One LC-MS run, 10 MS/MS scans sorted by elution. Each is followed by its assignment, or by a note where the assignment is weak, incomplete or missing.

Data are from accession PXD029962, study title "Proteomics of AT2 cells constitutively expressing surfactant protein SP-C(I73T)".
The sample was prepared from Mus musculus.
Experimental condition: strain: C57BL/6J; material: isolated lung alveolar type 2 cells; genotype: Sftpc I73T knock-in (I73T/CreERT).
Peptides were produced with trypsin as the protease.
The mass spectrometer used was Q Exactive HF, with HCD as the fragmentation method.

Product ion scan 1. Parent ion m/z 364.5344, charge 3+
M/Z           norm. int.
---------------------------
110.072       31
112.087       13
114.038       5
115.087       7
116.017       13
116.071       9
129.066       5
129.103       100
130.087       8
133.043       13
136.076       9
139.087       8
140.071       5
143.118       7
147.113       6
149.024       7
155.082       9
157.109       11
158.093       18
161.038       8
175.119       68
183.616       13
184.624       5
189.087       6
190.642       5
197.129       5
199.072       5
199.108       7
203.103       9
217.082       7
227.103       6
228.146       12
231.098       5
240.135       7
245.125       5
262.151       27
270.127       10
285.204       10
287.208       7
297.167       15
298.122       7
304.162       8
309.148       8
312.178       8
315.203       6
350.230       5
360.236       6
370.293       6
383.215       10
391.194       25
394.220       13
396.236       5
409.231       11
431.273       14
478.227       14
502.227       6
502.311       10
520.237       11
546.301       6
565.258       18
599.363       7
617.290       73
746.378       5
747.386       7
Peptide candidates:
#1 RKLESSESR - high, 99%
Elemental formula: C43H78N16O17
Organism: Mus musculus
Peak assignments: 175.119 y1, 262.151 y2, 391.194 y3, 478.227 y4, 565.258 y5, 285.204 b2, 157.109 y1-18, 158.093 y1-17, 245.125 y2-17, 190.642 b3-18^2, 370.293 a3, 112.087 Imm-R-17

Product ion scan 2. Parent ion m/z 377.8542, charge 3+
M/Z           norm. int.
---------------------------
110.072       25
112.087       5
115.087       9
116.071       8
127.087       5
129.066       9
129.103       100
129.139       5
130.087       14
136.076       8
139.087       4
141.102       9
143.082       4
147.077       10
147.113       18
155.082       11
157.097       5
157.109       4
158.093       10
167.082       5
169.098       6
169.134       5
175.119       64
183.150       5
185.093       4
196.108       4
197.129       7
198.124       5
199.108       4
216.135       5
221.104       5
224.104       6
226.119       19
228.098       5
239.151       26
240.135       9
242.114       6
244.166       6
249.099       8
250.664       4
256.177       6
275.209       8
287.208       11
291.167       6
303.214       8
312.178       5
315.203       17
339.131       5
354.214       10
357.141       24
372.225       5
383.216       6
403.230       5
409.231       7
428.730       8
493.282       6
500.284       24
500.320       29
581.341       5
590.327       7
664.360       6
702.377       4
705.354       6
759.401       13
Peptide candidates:
#1 MGSPGSDPQKK - fairly high, 90%
Elemental formula: C46H78N14O17S
Organism: Mus musculus
Peak assignments: 147.113 y1, 275.209 y2, 500.320 y4, 250.664 y4^2, 702.377 y6, 759.401 y7, 428.730 y8^2, 129.103 y1-18, 130.087 y1-17

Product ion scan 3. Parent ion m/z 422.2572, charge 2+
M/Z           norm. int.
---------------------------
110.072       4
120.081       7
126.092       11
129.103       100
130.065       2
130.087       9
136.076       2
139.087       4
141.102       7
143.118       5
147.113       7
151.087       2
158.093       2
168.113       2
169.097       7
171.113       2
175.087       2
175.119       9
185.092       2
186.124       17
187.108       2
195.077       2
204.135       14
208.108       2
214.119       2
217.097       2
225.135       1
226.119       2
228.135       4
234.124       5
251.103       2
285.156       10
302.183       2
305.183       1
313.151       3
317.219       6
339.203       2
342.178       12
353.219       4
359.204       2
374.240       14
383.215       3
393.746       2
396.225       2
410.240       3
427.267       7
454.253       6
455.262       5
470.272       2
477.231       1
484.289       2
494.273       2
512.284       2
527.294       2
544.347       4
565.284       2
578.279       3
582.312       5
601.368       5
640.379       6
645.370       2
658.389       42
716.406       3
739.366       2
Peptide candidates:
#1 KNIQVGGK - fairly high, 90%
Elemental formula: C36H66N12O11
Organism: Mus musculus
Peak assignments: 147.113 y1, 204.135 y2, 601.368 y6, 484.289 b4, 640.379 b6, 129.103 y1-18, 130.087 y1-17, 186.124 y2-18, 187.108 y2-17, 225.135 b2-18, 226.119 b2-17, 339.203 b3-17

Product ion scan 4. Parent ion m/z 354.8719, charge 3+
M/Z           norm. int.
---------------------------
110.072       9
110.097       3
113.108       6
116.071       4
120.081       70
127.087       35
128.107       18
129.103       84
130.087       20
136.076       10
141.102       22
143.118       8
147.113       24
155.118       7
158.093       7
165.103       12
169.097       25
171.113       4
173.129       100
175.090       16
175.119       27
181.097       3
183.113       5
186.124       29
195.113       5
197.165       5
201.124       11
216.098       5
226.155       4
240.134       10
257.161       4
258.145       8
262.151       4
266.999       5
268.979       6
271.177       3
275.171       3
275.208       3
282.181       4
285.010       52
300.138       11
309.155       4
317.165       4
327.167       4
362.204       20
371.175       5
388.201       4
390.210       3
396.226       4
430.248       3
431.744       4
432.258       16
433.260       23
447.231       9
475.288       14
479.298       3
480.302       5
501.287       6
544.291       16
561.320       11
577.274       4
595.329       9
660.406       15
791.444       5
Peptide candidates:
#1 SLAGVSLM(+15.99)LR - low, 50%
#2 SLKADIM(+15.99)LR - very low, 10%
Peak assignments under the best match: 175.119 y1, 791.444 y7, 396.226 y7^2, 431.744 y8^2, 201.124 b2, 158.093 y1-17, 271.177 y2-17, 183.113 b2-18, 173.129 a2

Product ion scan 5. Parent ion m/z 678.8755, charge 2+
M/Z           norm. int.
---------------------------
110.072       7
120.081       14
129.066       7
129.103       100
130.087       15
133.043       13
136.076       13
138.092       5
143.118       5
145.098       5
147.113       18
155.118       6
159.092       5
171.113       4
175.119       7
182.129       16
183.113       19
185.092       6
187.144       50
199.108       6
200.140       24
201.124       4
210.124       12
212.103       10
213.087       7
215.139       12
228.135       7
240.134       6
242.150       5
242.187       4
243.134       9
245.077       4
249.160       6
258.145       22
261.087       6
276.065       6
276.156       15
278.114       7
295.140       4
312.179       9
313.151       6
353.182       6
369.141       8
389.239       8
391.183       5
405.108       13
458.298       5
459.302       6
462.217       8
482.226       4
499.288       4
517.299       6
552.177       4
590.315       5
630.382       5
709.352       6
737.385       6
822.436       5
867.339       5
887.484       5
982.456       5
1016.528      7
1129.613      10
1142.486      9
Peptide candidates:
#1 QVIEEQLQLEK - high, 99%
Elemental formula: C59H101N15O21
Organism: Mus musculus
Peak assignments: 147.113 y1, 276.156 y2, 389.239 y3, 517.299 y4, 630.382 y5, 887.484 y7, 1016.528 y8, 1129.613 y9, 228.135 b2, 129.103 y1-18, 130.087 y1-17, 258.145 y2-18, 499.288 y4-18, 210.124 b2-18, 709.352 b6-18, 822.436 b7-18, 200.140 a2

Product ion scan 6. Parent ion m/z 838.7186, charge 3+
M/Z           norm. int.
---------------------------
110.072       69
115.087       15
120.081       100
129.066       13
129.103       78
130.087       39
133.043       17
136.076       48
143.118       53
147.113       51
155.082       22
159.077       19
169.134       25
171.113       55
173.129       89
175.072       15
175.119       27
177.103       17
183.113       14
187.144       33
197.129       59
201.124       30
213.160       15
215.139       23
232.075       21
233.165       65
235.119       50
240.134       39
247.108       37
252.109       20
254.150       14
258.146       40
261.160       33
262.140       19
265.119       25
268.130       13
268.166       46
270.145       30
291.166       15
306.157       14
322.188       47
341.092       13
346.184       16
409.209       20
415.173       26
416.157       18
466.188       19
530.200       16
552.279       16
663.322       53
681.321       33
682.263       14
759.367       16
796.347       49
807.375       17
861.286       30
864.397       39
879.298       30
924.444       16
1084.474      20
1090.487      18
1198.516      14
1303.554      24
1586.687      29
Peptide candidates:
#1 LTALDYHNPSGFNC(+57.02)KDETEFR - high, 99%
Elemental formula: C109H160N30O37S
Organism: Mus musculus
Peak assignments: 175.119 y1, 322.188 y2, 552.279 y4, 681.321 y5, 796.347 y6, 924.444 y7, 1084.474 y8, 1198.516 y9, 1586.687 y13, 215.139 b2, 268.130 y4-17^2, 197.129 b2-18, 268.166 b3-18, 187.144 a2, 415.173 int YHN, 416.157 int DYH, 530.200 int DYHN, 110.072 Imm-H, 120.081 Imm-F, 133.043 Imm-C(cam), 136.076 Imm-Y

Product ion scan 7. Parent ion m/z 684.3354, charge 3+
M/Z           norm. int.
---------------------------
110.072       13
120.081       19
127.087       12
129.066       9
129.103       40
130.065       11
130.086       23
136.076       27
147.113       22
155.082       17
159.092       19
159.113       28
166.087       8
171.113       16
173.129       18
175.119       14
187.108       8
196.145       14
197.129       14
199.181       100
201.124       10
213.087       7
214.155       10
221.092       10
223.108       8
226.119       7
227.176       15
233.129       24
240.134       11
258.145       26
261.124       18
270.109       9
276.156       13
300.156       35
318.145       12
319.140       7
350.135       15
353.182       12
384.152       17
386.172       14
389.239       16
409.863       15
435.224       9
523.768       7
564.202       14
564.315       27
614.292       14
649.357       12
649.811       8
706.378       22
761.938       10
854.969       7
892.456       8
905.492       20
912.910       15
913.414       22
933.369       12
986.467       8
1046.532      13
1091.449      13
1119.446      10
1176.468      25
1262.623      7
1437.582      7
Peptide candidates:
#1 IISC(+57.02)C(+57.02)RPASNWGPYLEK - fairly high, 90%
Elemental formula: C90H139N25O26S2
Organism: Mus musculus
Peak assignments: 147.113 y1, 276.156 y2, 389.239 y3, 649.357 y5, 706.378 y6, 892.456 y7, 912.910 y15^2, 227.176 b2, 129.103 y1-18, 130.086 y1-17, 258.145 y2-18, 199.181 a2, 318.145 int GPY, 564.202 int SC(+57.02)C(+57.02)R, 136.076 Imm-Y, 159.092 Imm-W, 913.414 y15^2 iso1

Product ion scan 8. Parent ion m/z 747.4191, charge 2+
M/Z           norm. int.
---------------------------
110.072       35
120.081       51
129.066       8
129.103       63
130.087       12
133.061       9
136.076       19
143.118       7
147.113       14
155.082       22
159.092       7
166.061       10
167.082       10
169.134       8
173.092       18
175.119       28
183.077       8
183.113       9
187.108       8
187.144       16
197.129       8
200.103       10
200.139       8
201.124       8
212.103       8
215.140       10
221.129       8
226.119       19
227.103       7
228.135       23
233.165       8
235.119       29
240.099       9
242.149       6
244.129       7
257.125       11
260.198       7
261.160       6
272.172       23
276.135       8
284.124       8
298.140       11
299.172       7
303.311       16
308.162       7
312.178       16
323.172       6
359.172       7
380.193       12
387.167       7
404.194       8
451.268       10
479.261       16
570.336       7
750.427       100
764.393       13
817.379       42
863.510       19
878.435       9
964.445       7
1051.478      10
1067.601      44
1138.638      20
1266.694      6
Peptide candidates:
#1 GAVQAGFLPGPAGVPR - high, 99%
Elemental formula: C68H108N20O18
Organism: Mus musculus
Peak assignments: 175.119 y1, 272.172 y2, 750.427 y8, 863.510 y9, 1067.601 y11, 1138.638 y12, 1266.694 y13, 129.066 b2, 228.135 b3, 200.139 a3, 226.119 int GPA, 257.125 int QAG, 276.135 int AGF, 299.172 int AVQ, 323.172 int PGPA, 380.193 int PGPAG, 404.194 int QAGF, 479.261 int PGPAGV, 120.081 Imm-F

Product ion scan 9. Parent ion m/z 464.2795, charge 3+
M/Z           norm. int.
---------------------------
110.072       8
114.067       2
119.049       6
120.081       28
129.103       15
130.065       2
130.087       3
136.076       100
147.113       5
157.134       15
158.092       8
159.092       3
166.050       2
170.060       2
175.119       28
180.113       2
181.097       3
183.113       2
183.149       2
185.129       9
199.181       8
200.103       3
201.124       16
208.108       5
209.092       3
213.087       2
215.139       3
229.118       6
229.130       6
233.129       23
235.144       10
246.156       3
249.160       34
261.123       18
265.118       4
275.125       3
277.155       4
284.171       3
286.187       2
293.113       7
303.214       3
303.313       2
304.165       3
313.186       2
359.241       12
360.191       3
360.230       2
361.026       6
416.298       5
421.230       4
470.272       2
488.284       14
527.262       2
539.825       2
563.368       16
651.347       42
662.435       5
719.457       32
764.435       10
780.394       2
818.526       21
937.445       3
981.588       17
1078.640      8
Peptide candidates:
#1 LAQPYVGVFLKR - high, 99%
Elemental formula: C67H107N17O15
Organism: Mus musculus
Peak assignments: 175.119 y1, 303.214 y2, 416.298 y3, 563.368 y4, 662.435 y5, 719.457 y6, 360.230 y6^2, 818.526 y7, 981.588 y8, 1078.640 y9, 539.825 y9^2, 185.129 b2, 313.186 b3, 158.092 y1-17, 286.187 y2-17, 157.134 a2, 200.103 int AQ, 233.129 int PY-28, 261.123 int PY, 304.165 int GVF, 360.191 int PYV, 120.081 Imm-F, 136.076 Imm-Y
Likely co-fragmented peptide: YLYEIAR, charge 2, m/z 464.25; its peaks: 246.156 y2, 277.155 b2, 359.241 y3, 488.284 y4, 651.347 y5, 764.435 y6

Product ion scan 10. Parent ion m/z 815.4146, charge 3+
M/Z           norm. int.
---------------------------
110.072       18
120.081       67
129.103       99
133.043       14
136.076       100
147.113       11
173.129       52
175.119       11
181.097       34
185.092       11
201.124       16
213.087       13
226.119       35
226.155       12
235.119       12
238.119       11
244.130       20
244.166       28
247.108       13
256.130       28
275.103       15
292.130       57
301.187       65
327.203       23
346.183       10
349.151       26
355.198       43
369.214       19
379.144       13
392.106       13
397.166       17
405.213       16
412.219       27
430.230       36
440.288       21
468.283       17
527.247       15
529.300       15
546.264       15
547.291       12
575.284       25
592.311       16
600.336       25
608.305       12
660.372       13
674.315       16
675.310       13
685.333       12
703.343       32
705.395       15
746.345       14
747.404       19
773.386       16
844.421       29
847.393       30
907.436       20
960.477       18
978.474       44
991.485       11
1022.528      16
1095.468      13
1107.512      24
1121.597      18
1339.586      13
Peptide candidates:
#1 QTEAENNTLKLELITAEAEGNR - fairly high, 90%
Elemental formula: C101H170N30O40
Organism: Mus musculus
Peak assignments: 175.119 y1, 346.183 y3, 238.119 y4^2, 546.264 y5, 675.310 y6, 746.345 y7, 847.393 y8, 960.477 y9, 213.087 b2-17